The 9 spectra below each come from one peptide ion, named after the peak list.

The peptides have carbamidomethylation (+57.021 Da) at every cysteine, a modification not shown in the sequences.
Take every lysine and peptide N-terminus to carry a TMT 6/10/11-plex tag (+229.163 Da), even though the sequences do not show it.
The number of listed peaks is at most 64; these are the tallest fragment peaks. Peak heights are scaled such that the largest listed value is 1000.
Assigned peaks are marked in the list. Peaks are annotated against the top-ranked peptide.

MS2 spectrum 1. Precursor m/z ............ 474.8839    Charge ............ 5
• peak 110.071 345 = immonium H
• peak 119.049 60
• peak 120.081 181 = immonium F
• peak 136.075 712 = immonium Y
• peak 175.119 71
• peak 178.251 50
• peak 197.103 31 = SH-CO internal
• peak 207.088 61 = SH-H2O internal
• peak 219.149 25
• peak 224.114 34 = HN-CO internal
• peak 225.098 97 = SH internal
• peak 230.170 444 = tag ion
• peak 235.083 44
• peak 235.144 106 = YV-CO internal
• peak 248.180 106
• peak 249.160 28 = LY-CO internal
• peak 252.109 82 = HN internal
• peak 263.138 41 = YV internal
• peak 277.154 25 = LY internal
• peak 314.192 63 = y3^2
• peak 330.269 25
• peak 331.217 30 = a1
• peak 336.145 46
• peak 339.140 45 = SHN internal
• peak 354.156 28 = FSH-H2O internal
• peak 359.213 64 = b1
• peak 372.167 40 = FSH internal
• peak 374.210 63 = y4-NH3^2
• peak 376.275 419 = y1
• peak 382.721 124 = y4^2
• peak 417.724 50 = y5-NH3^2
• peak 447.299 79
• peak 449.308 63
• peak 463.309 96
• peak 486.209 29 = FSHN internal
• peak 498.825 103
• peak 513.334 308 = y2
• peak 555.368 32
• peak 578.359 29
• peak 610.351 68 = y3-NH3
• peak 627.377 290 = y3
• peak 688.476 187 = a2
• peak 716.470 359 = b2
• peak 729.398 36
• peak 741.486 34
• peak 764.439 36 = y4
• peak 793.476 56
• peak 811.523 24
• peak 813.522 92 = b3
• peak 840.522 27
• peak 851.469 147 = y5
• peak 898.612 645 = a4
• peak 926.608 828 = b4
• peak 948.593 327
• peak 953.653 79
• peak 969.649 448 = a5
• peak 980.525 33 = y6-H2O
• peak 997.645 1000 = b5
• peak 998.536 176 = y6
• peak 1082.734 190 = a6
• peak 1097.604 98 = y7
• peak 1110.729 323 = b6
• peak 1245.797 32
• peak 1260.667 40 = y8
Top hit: EKPLALYVFSHNHK
Match probability: 0.99
Monoisotopic mass: 2369.3828 Da

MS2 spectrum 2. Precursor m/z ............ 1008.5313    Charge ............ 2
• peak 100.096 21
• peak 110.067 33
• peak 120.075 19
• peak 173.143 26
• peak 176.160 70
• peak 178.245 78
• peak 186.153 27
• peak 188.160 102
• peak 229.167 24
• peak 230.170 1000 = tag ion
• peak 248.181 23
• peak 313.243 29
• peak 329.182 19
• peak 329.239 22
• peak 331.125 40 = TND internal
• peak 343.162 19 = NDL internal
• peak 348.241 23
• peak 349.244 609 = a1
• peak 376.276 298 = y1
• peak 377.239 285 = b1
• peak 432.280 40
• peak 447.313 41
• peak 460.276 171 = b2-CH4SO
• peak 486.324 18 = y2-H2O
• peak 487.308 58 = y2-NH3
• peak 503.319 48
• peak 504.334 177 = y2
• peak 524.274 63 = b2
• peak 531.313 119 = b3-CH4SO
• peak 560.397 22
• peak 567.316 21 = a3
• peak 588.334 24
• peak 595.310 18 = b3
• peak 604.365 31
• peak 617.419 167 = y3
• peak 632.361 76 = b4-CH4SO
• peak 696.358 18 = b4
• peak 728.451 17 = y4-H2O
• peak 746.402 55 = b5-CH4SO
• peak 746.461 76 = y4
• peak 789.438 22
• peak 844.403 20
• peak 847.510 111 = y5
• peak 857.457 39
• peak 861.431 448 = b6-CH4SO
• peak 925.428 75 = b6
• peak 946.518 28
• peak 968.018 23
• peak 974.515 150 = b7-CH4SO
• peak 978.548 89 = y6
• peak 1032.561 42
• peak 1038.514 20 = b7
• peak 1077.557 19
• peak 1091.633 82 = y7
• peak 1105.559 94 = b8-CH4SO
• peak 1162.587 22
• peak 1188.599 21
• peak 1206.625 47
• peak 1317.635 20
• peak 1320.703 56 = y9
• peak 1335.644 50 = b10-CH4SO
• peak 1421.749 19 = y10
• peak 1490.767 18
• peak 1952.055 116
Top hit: FM[Oxidation]ATNDLMTELQK
Match probability: 0.99
Monoisotopic mass: 2015.0473 Da

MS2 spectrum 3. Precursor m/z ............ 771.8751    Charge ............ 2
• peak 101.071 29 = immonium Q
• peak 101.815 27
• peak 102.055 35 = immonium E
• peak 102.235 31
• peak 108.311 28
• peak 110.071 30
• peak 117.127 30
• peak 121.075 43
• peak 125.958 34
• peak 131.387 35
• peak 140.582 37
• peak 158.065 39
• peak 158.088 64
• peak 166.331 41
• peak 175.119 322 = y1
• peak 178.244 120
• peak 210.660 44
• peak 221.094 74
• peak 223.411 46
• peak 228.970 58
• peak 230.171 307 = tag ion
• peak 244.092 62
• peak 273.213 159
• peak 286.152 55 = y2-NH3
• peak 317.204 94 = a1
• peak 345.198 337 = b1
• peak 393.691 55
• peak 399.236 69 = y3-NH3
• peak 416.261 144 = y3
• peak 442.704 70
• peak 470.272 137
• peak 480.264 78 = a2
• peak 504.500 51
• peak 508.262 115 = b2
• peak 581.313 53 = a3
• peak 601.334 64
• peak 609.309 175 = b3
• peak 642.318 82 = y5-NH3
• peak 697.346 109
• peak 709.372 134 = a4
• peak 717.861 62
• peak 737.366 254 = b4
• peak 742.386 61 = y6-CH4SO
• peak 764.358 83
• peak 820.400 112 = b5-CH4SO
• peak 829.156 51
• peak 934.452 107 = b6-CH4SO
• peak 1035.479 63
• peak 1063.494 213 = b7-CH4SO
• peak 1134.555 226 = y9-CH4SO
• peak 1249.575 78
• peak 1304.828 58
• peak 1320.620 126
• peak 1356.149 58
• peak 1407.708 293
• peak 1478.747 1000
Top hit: DYTQM[Oxidation]NELQR
Match probability: 0.99
Monoisotopic mass: 1541.7347 Da

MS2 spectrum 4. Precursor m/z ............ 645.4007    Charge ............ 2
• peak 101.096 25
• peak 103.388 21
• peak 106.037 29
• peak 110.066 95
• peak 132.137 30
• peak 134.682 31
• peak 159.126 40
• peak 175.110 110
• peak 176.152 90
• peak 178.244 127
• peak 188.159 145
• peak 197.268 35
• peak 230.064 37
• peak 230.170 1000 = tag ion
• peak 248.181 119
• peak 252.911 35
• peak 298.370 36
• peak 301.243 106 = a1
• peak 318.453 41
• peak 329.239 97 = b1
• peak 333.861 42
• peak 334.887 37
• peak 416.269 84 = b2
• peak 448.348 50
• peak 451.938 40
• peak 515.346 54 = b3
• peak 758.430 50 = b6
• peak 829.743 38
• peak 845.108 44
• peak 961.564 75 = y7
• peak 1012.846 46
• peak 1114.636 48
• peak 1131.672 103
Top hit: VSVGGEKR
Match probability: 0.95
Monoisotopic mass: 1288.7869 Da

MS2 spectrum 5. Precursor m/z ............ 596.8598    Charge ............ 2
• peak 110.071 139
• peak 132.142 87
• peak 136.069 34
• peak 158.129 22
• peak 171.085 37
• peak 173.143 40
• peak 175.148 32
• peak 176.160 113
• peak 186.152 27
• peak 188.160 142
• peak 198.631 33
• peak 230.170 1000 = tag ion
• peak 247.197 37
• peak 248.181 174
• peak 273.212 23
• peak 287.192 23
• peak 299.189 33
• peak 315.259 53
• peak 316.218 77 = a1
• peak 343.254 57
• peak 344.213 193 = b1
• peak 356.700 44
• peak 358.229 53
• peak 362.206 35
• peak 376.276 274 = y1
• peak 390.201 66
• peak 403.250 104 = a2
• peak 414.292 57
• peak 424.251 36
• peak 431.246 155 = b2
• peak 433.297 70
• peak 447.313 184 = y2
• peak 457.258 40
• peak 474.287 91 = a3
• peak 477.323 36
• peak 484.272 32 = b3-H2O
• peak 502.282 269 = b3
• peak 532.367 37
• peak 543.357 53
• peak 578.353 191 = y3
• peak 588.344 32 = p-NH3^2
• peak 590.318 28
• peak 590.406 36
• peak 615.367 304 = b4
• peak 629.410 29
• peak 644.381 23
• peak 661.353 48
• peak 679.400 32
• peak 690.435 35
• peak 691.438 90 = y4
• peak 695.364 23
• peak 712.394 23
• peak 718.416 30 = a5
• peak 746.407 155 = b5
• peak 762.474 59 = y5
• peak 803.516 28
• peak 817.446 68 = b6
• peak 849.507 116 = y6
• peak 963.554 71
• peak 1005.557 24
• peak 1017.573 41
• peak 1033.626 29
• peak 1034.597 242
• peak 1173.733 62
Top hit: NSALMAK
Match probability: 0.99
Monoisotopic mass: 1191.7051 Da

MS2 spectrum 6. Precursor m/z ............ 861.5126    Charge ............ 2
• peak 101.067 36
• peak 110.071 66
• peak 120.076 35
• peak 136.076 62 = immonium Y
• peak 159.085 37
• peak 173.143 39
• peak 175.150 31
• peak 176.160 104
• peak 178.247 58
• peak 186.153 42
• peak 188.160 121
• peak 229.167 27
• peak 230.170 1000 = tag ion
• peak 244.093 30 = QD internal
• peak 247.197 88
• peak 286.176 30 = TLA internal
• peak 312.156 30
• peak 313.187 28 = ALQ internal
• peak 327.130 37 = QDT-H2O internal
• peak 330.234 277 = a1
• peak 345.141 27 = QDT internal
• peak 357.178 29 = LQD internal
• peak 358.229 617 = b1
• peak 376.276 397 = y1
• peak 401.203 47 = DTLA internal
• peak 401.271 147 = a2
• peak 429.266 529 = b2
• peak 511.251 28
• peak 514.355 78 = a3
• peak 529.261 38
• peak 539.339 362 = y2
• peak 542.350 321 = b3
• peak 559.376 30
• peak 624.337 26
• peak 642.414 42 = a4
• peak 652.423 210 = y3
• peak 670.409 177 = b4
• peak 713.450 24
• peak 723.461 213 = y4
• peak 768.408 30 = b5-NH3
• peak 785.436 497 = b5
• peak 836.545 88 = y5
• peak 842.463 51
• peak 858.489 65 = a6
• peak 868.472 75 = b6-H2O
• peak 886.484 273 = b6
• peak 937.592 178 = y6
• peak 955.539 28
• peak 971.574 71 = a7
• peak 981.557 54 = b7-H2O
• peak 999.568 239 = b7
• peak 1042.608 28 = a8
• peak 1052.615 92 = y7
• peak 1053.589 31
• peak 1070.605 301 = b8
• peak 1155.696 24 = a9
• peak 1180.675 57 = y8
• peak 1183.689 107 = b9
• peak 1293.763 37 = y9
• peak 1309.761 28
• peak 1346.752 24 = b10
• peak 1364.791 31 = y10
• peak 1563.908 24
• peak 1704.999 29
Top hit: QALQDTLALYK
Match probability: 0.99
Monoisotopic mass: 1721.0129 Da

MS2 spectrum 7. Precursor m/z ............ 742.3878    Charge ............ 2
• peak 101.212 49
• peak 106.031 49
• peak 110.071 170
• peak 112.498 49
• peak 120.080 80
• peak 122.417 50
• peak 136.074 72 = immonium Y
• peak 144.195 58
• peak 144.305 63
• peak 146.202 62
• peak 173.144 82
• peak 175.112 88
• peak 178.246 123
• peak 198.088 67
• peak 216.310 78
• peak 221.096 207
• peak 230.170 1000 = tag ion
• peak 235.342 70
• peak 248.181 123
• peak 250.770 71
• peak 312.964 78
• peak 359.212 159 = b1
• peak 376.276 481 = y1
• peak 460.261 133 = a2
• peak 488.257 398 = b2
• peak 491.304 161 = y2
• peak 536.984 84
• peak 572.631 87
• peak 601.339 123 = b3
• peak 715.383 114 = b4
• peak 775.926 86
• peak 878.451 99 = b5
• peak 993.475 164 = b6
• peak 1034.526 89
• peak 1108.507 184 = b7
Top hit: EEINYDDK
Match probability: 0.99
Monoisotopic mass: 1482.7608 Da

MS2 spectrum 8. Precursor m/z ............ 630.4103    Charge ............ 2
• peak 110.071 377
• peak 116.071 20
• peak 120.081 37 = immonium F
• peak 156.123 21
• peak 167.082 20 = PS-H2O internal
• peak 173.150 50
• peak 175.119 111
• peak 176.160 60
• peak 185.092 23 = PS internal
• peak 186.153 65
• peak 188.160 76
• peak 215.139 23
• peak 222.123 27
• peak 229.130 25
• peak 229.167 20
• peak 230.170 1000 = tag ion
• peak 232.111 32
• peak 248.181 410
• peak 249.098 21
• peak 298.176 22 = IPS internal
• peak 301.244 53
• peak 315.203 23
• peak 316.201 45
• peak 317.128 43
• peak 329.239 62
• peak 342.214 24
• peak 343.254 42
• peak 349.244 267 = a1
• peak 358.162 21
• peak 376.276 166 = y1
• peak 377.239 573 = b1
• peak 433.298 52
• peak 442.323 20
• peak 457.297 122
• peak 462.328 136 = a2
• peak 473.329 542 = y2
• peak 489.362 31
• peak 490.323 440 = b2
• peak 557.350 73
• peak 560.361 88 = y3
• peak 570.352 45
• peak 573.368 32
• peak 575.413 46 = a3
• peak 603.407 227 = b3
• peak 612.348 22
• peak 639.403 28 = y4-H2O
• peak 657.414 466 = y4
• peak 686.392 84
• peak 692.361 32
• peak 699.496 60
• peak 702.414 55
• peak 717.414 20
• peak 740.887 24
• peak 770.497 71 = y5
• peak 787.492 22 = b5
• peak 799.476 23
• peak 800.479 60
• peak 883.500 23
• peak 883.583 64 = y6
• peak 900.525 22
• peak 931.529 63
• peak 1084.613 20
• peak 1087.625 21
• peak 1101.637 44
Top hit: FIIPSPK
Match probability: 0.99
Monoisotopic mass: 1258.8055 Da

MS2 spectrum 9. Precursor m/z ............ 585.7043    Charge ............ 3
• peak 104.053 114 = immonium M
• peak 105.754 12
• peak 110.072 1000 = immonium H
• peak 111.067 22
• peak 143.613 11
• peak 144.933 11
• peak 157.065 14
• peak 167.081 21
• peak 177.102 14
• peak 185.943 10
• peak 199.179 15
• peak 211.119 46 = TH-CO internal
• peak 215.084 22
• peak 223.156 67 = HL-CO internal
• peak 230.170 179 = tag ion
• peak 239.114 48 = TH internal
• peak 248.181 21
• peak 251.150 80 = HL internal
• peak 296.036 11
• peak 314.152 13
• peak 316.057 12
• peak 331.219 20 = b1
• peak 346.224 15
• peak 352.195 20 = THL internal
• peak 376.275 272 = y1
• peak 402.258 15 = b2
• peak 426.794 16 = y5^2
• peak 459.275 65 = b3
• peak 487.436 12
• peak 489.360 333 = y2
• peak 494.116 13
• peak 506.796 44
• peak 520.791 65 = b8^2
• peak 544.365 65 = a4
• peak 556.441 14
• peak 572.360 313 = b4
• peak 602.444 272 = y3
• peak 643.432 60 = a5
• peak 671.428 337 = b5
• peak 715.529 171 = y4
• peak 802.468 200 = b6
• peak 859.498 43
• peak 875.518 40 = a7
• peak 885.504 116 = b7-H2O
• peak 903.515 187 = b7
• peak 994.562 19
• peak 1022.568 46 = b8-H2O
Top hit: TAGLVMTHLILK
Match probability: 0.99
Monoisotopic mass: 1754.0894 Da

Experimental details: The sample originates from Homo sapiens. The study measures time-resolved protein secretion of the hepatocyte cell lines HepG2 and HepaRG after acute-phase stimulation with IL1b or IL6, using short serum-free collection windows over several days. It also tests ADAM and matrix metalloprotease inhibitors, such as TAPI-0, for their effect on cell surface shedding. Samples were multiplexed with TMT labels. Digestion of the proteins employed trypsin. Data were collected on Q Exactive.